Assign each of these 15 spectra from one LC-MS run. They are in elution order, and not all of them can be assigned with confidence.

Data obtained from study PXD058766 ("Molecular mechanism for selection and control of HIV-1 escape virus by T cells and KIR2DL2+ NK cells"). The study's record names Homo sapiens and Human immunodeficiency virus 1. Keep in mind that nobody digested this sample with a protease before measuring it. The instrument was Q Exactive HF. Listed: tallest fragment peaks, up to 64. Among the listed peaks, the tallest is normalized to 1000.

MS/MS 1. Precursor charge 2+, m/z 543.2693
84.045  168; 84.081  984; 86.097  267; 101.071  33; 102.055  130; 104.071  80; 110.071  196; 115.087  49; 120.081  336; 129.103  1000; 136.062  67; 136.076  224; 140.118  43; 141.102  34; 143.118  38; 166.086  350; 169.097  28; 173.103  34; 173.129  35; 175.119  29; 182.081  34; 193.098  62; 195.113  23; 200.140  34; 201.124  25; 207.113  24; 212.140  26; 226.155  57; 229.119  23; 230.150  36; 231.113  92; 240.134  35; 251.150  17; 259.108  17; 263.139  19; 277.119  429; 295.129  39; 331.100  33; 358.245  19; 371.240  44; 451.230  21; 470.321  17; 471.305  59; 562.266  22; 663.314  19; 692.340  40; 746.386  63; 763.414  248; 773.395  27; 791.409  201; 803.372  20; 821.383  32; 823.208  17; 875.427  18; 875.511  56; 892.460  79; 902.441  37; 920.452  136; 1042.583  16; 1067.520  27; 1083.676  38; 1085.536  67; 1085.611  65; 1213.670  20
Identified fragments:
* 84.045 = imm(E-H2O)
* 84.081 = imm(K-NH3)
* 102.055 = imm(E)
* 120.081 = imm(F)
* 166.086 = y1+
* 212.140 = b2-H2O+
* 230.150 = b2+
* 277.119 = y2-H2O+
* 295.129 = y2+
* 358.245 = b3+
* 692.340 = b7+
* 763.414 = a8+
* 773.395 = b8-H2O+
* 791.409 = b8+
* 892.460 = a9+
* 902.441 = b9-H2O+
* 920.452 = b9+
* 1085.536 = precursor+
Suggested sequence: KTKSCSGVEF
Confidence in the match: very high
Not ruled out: none found
Calculated mass: 1084.5223 Da; Stretches of unproven order: K1-T2, S4-G7

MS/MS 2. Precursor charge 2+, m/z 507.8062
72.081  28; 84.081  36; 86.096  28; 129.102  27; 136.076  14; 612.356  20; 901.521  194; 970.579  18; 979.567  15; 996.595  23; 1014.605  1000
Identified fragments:
* 72.081 = imm(V)
* 86.096 = imm(L/I)
* 612.356 = b5+
* 1014.605 = precursor+
Suggested sequence: VARREIGTL
Confidence in the match: low
Not ruled out: none found

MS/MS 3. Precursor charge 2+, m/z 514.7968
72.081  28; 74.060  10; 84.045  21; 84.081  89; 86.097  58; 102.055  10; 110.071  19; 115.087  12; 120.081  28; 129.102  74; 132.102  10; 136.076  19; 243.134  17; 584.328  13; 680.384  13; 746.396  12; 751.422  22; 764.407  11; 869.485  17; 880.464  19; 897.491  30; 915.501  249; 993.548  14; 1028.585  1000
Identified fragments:
* 84.045 = imm(E-H2O)
* 86.097 = imm(L/I)
* 102.055 = imm(E)
* 115.087 = a2+
* 132.102 = y1+
* 243.134 = y2-H2O+
* 584.328 = b5+
* 680.384 = b6-NH3+
* 751.422 = b7-NH3+
* 869.485 = y7-NH3+
* 880.464 = b8-NH3+
* 897.491 = b8+
* 1028.585 = precursor+
Suggested sequence: AARERLAEL
Confidence in the match: high
Not ruled out: none found
Calculated mass: 1027.5774 Da; Organism: Homo sapiens; Stretches of unproven order: A1-R5, L6-E8

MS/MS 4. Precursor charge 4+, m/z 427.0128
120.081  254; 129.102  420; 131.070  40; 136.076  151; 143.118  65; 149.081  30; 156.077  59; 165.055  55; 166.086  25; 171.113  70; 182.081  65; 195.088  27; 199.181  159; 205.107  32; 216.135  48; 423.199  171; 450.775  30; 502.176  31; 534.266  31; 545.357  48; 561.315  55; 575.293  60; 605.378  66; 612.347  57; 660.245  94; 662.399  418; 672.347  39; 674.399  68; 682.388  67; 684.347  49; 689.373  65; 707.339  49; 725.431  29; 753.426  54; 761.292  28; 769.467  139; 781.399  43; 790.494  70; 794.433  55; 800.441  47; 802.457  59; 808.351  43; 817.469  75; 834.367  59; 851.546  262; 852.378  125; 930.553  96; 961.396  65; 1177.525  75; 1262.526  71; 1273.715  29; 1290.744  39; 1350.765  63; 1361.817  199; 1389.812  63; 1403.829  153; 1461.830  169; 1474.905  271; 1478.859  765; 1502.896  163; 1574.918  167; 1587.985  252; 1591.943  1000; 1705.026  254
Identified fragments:
* 120.081 = imm(F)
* 171.113 = y2-H2O+
* 199.181 = a2+
* 545.357 = internal IKRF
* 561.315 = internal KRFE
* 605.378 = y5+
* 662.399 = y6+
* 769.467 = b6-H2O+
* 790.494 = y7+
* 1350.765 = y11+
* 1403.829 = b11+
* 1461.830 = y12-NH3+
* 1478.859 = y12+
* 1574.918 = y13-NH3+
* 1591.943 = y13+
* 1705.026 = precursor+
Suggested sequence: IIKRFEQKGFRLVA
Confidence in the match: very high
Not ruled out: none found
Calculated mass: 1704.0199 Da; Stretches of unproven order: R4-Q7, F10-R11, L12-A14

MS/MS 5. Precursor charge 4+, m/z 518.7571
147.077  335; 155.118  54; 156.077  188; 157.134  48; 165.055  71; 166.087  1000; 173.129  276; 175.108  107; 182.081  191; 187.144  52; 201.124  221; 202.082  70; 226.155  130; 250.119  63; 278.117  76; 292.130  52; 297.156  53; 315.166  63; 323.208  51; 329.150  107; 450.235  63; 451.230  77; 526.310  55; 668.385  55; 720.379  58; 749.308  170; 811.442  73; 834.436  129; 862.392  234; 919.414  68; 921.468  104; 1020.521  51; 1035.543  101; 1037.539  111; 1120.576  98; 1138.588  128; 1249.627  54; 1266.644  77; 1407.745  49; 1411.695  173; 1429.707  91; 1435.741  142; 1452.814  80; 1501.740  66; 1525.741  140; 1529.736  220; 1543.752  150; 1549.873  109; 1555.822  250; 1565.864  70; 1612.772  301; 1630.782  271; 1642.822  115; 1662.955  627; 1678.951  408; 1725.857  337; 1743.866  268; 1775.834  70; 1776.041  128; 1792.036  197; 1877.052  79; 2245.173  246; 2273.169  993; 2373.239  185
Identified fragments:
* 166.087 = y1+
* 173.129 = a2+
* 201.124 = b2+
* 297.156 = b3-H2O+
* 315.166 = b3+
* 329.150 = y2+
* 1020.521 = b9+
* 1501.740 = a13+
* 1529.736 = b13+
* 1642.822 = b14+
* 1725.857 = b15-H2O+
* 1743.866 = b15+
Suggested sequence: LSNYQTNKAKHDELTYF
Confidence in the match: high
Not ruled out: none found
Calculated mass: 2071.0011 Da; Organism: Homo sapiens; Stretches of unproven order: L1-S2, Y4-A9, K10-E13

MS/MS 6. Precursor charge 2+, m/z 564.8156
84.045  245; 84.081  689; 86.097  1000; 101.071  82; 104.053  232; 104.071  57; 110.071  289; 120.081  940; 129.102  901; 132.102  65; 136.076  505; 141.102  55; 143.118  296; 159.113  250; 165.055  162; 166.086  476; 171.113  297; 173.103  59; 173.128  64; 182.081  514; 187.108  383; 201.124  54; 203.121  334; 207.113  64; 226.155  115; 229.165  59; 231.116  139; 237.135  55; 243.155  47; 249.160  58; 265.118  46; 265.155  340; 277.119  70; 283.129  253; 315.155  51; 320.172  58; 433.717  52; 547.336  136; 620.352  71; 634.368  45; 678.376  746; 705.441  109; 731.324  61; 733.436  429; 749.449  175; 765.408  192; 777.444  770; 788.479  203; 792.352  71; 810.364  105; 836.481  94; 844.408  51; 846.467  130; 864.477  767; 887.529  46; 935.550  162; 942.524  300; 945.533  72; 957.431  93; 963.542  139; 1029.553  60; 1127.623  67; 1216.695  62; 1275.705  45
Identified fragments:
* 84.081 = imm(K-NH3)
* 86.097 = imm(L/I)
* 104.053 = imm(M)
* 110.071 = imm(H)
* 120.081 = imm(F)
* 159.113 = a2+
* 166.086 = y1+
* 187.108 = b2+
* 203.121 = internal MV-CO
* 226.155 = internal PK
* 231.116 = internal MV
* 265.155 = y2+
* 547.336 = internal PKHAL
* 620.352 = b6+
* 678.376 = internal PKHALM
* 705.441 = a7+
* 733.436 = b7+
* 836.481 = a8+
* 846.467 = b8-H2O+
* 864.477 = b8+
* 935.550 = a9+
* 942.524 = y8+
* 945.533 = b9-H2O+
* 963.542 = b9+
* 1029.553 = y9+
Suggested sequence: VSPKHALMVF
Confidence in the match: very high
Not ruled out: none found
Calculated mass: 1127.6161 Da; Organism: Homo sapiens; Stretches of unproven order: P3-A6

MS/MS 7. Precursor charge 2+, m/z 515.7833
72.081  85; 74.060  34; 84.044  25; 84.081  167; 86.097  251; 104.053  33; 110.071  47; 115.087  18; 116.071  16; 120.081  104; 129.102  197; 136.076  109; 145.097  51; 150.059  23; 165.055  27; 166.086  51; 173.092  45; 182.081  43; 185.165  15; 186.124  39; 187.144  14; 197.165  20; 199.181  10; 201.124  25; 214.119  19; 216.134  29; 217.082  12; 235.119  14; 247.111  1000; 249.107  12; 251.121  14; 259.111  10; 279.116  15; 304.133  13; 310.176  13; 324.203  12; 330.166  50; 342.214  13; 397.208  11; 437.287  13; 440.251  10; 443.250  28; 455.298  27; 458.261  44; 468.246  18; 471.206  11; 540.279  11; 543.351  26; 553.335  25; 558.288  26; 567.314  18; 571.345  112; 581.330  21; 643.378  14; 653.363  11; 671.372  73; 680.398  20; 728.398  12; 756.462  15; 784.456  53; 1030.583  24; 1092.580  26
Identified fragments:
* 72.081 = imm(V)
* 84.044 = imm(E-H2O)
* 84.081 = imm(K-NH3)
* 86.097 = imm(L/I)
* 104.053 = imm(M)
* 150.059 = y1+
* 186.124 = a2+
* 214.119 = b2+
* 216.134 = internal KS
* 217.082 = internal SE
* 247.111 = y2+
* 324.203 = b3-H2O+
* 330.166 = internal SEI
* 342.214 = b3+
* 443.250 = internal SEII
* 458.261 = internal KSEI
* 540.279 = b5-H2O+
* 558.288 = b5+
* 643.378 = a6+
* 653.363 = b6-H2O+
* 671.372 = b6+
* 756.462 = a7+
* 784.456 = b7+
Suggested sequence: NVKSEIIPM
Confidence in the match: very high
Not ruled out: none found
Calculated mass: 1029.5529 Da; Organism: Homo sapiens; Stretches of unproven order: N1-V2, S4-E5
Further peaks fit a co-eluting peptide: TAMFIASKY (2+, m/z 516.27): b2+ 173.092, y1+ 182.081, b3+ 304.133, y2+ 310.176, y3+ 397.208, y4+ 468.246, y5+ 581.330, y6+ 728.398

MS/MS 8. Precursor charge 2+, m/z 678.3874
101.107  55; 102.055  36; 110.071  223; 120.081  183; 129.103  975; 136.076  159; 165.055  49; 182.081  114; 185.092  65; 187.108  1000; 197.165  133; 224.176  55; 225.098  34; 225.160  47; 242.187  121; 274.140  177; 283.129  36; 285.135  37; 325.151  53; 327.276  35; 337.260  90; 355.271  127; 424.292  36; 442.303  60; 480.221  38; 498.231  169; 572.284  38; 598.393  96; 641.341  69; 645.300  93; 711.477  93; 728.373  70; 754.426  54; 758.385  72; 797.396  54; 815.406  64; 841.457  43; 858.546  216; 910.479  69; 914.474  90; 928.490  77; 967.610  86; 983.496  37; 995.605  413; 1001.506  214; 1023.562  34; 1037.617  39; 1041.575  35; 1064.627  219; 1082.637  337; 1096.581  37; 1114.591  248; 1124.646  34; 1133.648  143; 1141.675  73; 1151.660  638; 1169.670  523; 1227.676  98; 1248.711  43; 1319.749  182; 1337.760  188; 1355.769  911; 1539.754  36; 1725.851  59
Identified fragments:
* 101.107 = a1+
* 110.071 = imm(H)
* 120.081 = imm(F)
* 185.092 = internal SP
* 187.108 = y2+
* 224.176 = b2-H2O+
* 225.098 = internal HS
* 225.160 = b2-NH3+
* 242.187 = b2+
* 274.140 = y3+
* 285.135 = internal FH
* 327.276 = a3+
* 337.260 = b3-H2O+
* 355.271 = b3+
* 424.292 = b4-H2O+
* 442.303 = b4+
* 480.221 = y5-H2O+
* 498.231 = y5+
* 598.393 = b6+
* 645.300 = y6+
* 711.477 = b7+
* 758.385 = y7+
* 858.546 = b8+
* 914.474 = y9+
* 967.610 = a9+
* 983.496 = y10-H2O+
* 995.605 = b9+
* 1001.506 = y10+
* 1064.627 = b10-H2O+
* 1082.637 = b10+
* 1096.581 = y11-H2O+
* 1114.591 = y11+
* 1141.675 = a11+
* 1151.660 = b11-H2O+
* 1169.670 = b11+
* 1227.676 = y12+
* 1248.711 = b12-H2O+
* 1355.769 = precursor+
Suggested sequence: KLLSGVLFHSSPA
Confidence in the match: very high
Not ruled out: none found
Calculated mass: 1354.7609 Da; Organism: Homo sapiens; Stretches of unproven order: G5-V6, P12-A13

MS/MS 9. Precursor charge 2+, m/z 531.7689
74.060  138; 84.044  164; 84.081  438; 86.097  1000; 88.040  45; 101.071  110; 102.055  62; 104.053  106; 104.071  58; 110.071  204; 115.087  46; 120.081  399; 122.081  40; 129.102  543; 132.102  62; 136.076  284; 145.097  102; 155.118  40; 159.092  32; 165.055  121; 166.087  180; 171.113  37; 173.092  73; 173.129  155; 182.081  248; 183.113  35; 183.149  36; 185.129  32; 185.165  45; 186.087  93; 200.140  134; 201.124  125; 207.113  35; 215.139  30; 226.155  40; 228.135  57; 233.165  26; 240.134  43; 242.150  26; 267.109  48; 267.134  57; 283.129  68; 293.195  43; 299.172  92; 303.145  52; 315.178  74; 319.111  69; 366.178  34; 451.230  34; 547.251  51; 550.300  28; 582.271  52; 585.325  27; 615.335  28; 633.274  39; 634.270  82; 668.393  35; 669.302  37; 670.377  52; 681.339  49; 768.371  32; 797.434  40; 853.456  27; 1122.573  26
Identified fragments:
* 84.044 = imm(E-H2O)
* 86.097 = imm(L/I)
* 102.055 = imm(E)
* 104.053 = imm(M)
* 110.071 = imm(H)
* 136.076 = imm(Y)
* 173.129 = a2+
* 182.081 = y1+
* 183.113 = b2-H2O+
* 201.124 = b2+
* 366.178 = internal HEV
* 451.230 = internal AIHE
* 547.251 = y4+
Suggested sequence: LSMAIHEVY
Confidence in the match: high
Not ruled out: none found
Calculated mass: 1061.5216 Da; Organism: Homo sapiens; Stretches of unproven order: L1-S2, M3-I5, H6-V8

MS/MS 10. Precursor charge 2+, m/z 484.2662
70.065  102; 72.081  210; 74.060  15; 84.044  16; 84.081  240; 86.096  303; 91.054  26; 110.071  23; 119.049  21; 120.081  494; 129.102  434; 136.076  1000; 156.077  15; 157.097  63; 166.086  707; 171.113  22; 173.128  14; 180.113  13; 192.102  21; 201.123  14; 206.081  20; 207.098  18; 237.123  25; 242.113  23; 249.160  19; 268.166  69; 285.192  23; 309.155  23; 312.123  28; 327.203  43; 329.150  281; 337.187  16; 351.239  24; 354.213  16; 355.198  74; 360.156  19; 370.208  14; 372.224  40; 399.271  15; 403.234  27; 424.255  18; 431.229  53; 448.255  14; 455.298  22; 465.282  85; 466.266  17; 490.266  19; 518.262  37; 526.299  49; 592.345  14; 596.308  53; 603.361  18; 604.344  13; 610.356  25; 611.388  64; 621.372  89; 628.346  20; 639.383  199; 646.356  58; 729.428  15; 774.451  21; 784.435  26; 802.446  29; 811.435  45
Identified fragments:
* 70.065 = imm(P)
* 72.081 = imm(V)
* 84.081 = imm(K-NH3)
* 86.096 = imm(L/I)
* 120.081 = imm(F)
* 129.102 = a2+
* 136.076 = imm(Y)
* 157.097 = b2+
* 166.086 = y1+
* 171.113 = internal GL
* 242.113 = internal SPG
* 268.166 = b3-NH3+
* 285.192 = b3+
* 329.150 = y2+
* 354.213 = b4-H2O+
* 355.198 = b4-NH3+
* 370.208 = internal KSPG
* 372.224 = b4+
* 431.229 = internal PGLY
* 526.299 = b6+
* 596.308 = y5+
* 611.388 = a7+
* 621.372 = b7-H2O+
* 639.383 = b7+
* 774.451 = a8+
* 784.435 = b8-H2O+
* 802.446 = b8+
* 811.435 = y7+
Suggested sequence: GVKSPGLYF
Confidence in the match: very high
Not ruled out: none found
Calculated mass: 966.5175 Da; Organism: Homo sapiens; Stretches of unproven order: G1-V2, P5-G6

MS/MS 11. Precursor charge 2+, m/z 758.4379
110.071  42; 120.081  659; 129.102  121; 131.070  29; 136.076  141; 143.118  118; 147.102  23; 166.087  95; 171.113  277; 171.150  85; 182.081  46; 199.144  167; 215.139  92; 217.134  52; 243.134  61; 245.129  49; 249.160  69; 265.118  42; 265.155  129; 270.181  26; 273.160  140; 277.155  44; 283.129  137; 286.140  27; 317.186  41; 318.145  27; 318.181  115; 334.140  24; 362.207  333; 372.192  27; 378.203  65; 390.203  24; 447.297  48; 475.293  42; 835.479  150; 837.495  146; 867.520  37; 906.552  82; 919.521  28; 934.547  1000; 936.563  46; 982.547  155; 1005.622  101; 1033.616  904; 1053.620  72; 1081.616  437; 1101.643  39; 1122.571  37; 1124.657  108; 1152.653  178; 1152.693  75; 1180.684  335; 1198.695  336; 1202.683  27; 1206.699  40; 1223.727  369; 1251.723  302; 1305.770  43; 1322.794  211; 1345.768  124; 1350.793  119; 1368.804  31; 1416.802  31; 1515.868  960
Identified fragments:
* 120.081 = imm(F)
* 143.118 = a2+
* 166.087 = y1+
* 171.113 = b2+
* 265.155 = y2+
* 270.181 = internal GLV
* 286.140 = internal DGL
* 318.181 = b3+
* 867.520 = b8+
* 982.547 = b9+
* 1101.643 = y10+
* 1124.657 = a11+
* 1152.653 = b11+
* 1180.684 = y11-H2O+
* 1198.695 = y11+
* 1223.727 = a12+
* 1251.723 = b12+
* 1322.794 = a13+
* 1345.768 = y12+
* 1350.793 = b13+
* 1416.802 = y13+
* 1515.868 = precursor+
Suggested sequence: VAFPPRAKDGLVVF
Confidence in the match: very high
Not ruled out: none found
Calculated mass: 1514.8609 Da; Organism: Homo sapiens; Stretches of unproven order: P5-K8, G10-L11

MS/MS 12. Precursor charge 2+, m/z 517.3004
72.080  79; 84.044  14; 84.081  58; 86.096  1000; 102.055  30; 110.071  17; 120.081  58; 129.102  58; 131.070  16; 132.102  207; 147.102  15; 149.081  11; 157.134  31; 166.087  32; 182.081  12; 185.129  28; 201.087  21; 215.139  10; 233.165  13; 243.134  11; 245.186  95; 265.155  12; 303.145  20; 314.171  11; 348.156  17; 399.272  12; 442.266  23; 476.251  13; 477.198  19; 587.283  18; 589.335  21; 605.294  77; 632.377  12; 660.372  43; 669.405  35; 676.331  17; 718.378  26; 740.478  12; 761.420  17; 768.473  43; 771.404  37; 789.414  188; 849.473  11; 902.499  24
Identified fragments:
* 84.044 = imm(E-H2O)
* 84.081 = imm(K-NH3)
* 86.096 = imm(L/I)
* 102.055 = imm(E)
* 120.081 = imm(F)
* 132.102 = y1+
* 157.134 = a2+
* 185.129 = b2+
* 201.087 = internal AE
* 215.139 = internal EI-CO
* 243.134 = internal EI
* 245.186 = y2+
* 314.171 = internal AEI
* 348.156 = internal EFA
* 442.266 = b4+
* 476.251 = internal AKEF
* 477.198 = internal EFAE
* 589.335 = b5+
* 632.377 = a6+
* 660.372 = b6+
* 761.420 = a7+
* 771.404 = b7-H2O+
* 789.414 = b7+
* 849.473 = y7+
* 902.499 = b8+
Suggested sequence: LAKEFAEIL
Confidence in the match: very high
Not ruled out: none found
Calculated mass: 1032.5855 Da; Organism: Homo sapiens; Stretches of unproven order: L1-A2, K3-E4

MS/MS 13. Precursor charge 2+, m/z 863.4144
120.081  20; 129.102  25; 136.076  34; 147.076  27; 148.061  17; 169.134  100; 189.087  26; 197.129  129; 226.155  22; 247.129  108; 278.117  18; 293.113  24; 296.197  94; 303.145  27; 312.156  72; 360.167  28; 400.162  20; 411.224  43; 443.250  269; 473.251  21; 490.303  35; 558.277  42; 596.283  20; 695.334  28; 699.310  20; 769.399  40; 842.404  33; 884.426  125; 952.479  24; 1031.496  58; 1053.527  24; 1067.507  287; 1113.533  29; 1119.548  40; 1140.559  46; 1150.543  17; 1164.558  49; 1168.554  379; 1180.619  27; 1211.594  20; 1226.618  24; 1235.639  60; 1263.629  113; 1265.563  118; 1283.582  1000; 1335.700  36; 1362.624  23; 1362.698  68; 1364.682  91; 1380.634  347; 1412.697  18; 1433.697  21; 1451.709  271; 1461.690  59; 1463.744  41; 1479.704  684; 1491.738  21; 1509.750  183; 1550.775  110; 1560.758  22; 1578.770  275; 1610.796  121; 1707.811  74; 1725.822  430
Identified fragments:
* 120.081 = imm(F)
* 148.061 = y1+
* 169.134 = internal PV-CO
* 189.087 = a2+
* 197.129 = internal PV
* 247.129 = y2+
* 296.197 = internal PVV
* 312.156 = internal DPV
* 400.162 = internal DFH
* 411.224 = internal DPVV
* 443.250 = y4+
* 558.277 = y5+
* 695.334 = y6+
* 769.399 = b6+
* 842.404 = y7+
* 884.426 = b7+
* 1031.496 = b8+
* 1113.533 = y9+
* 1140.559 = a9+
* 1150.543 = b9-H2O+
* 1168.554 = b9+
* 1226.618 = y10+
* 1265.563 = b10-H2O+
* 1283.582 = b10+
* 1362.624 = b11-H2O+
* 1380.634 = b11+
* 1412.697 = y11+
* 1451.709 = a12+
* 1461.690 = b12-H2O+
* 1479.704 = b12+
* 1491.738 = y12-H2O+
* 1509.750 = y12+
* 1550.775 = a13+
* 1560.758 = b13-H2O+
* 1578.770 = b13+
* 1610.796 = y13+
* 1725.822 = precursor+
Suggested sequence: DTPWLRDFHDPVVE
Confidence in the match: very high
Not ruled out: none found
Calculated mass: 1724.8158 Da; Organism: Homo sapiens; Stretches of unproven order: none

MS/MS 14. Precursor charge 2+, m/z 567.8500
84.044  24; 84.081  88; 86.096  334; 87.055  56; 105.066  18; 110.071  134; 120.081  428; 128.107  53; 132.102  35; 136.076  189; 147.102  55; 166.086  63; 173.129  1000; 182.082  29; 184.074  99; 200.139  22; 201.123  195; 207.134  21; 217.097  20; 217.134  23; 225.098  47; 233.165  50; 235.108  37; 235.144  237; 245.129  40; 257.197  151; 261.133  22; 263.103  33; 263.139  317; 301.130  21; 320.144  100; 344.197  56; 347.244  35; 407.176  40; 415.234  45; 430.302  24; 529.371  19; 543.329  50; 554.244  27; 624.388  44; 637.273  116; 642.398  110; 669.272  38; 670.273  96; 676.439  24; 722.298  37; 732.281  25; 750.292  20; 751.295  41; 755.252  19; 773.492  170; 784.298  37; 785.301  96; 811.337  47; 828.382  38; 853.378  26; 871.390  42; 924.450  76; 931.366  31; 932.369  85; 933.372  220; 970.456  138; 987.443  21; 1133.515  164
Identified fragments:
* 84.081 = imm(K-NH3)
* 86.096 = imm(L/I)
* 120.081 = imm(F)
* 132.102 = y1+
* 136.076 = imm(Y)
* 235.144 = a2+
* 245.129 = b2-H2O+
* 263.139 = b2+
* 344.197 = b3-H2O+
* 415.234 = internal PFVA
* 430.302 = y4+
* 529.371 = y5+
* 543.329 = internal PFVAK
* 642.398 = internal PFVAKV
* 676.439 = y6+
* 773.492 = y7+
Suggested sequence: YVVPFVAKVL
Confidence in the match: very high
Not ruled out: none found
Calculated mass: 1133.6849 Da; Organism: Homo sapiens; Stretches of unproven order: Y1-V2, A7-V9

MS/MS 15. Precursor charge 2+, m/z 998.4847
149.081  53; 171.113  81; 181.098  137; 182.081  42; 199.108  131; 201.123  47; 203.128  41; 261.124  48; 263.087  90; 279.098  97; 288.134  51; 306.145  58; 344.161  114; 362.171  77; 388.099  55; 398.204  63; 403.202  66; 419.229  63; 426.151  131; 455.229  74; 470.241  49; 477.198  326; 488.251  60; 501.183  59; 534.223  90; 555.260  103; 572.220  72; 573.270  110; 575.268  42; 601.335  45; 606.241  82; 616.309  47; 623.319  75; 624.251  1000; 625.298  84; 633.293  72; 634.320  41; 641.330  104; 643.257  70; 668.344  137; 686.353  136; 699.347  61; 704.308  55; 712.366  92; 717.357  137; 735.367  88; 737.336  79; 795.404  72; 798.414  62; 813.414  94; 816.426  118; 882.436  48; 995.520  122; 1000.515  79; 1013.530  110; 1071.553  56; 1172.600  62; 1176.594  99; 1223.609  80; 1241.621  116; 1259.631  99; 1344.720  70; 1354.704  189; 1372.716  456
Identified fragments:
* 261.124 = b2+
* 263.087 = y2+
* 344.161 = internal PTY-H2O
* 362.171 = internal PTY
* 426.151 = y3+
* 455.229 = internal PPPY
* 477.198 = internal PTYD
* 606.241 = y5-H2O+
* 624.251 = y5+
* 641.330 = internal PPPYSV
* 737.336 = y6+
* 1000.515 = b9+
* 1071.553 = b10+
* 1172.600 = b11+
* 1241.621 = b12-H2O+
* 1259.631 = b12+
* 1344.720 = a13+
* 1354.704 = b13-H2O+
* 1372.716 = b13+
Suggested sequence: YPVPPPYSVATSLPTYDE
Confidence in the match: high
Not ruled out: none found
Calculated mass: 1994.9513 Da; Organism: Homo sapiens; Stretches of unproven order: Y1-P2, V3-V9, P14-T15, D17-E18